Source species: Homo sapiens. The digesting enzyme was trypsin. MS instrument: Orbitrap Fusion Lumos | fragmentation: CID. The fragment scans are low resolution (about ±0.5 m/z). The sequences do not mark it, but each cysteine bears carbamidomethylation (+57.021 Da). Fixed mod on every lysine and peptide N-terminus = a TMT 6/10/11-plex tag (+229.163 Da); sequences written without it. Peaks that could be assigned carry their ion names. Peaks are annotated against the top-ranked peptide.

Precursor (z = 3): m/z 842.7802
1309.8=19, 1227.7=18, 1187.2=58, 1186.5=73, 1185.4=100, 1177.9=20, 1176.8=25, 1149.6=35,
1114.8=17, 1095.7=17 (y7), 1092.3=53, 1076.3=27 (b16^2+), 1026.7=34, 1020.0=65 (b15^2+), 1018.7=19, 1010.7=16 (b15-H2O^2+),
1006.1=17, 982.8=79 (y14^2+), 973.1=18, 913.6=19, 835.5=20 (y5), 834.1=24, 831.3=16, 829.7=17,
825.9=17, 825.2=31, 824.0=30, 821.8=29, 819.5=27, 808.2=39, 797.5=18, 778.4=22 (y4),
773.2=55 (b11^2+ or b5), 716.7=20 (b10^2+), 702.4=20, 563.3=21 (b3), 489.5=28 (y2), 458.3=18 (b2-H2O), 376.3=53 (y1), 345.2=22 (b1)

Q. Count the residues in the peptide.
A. Residues: 17.

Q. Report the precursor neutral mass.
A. That works out to 2525.319 Da: (m/z − 1.00728) × 3.

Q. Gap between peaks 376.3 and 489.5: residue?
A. The residue matching the gap of 113.2 is leucine or isoleucine (L/I), residue mass 113.1.

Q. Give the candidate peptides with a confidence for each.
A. {"DMSPLRPQNYLFGCELK": "99%"}